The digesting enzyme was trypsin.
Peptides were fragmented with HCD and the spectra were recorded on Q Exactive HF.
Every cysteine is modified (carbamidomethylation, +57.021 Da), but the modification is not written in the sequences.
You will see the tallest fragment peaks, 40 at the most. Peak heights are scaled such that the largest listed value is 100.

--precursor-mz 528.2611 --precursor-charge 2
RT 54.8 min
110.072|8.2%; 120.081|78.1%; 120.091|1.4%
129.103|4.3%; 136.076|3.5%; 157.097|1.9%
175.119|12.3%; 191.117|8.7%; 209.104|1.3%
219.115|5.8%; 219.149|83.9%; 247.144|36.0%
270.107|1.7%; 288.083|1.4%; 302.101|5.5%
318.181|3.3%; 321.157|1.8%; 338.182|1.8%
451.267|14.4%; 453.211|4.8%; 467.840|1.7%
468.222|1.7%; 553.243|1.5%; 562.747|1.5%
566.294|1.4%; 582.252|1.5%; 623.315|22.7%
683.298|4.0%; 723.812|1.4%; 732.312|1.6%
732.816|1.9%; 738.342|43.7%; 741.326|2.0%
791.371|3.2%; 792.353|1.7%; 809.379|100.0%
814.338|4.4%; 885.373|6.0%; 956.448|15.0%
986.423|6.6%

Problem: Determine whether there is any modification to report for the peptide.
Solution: Yes, record deamidation on N4.

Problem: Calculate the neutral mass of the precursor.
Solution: Computed: 1054.508 Da. Method: (m/z − 1.00728) × 2.

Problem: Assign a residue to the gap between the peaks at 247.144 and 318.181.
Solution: Taking the difference yields 71.037, in agreement with alanine (A), residue mass 71.037.

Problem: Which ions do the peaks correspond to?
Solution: y1 +R = 175.119, y2 +Y = 338.182, y3 +I = 451.267, y4 +D = 566.294, y5 +G = 623.315, y6 +N[Deamidated] = 738.342, y7 +A = 809.379, y8 +F = 956.448, b2 +VF = 247.144, b3 +A = 318.181, y2-NH3 = 321.157, y7-H2O = 791.371, y7-NH3 = 792.353, a2 = 219.149, int(FA-CO) = 191.117, int(FA) = 219.115, int(N[Deamidated]GD) = 288.083, imm F = 120.081, imm Y = 136.076

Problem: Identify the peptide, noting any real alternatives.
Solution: VFAN[Deamidated]GDIYR, probability 99%

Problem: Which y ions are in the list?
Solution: y1, y2, y3, y4, y5, y6, y7 and y8.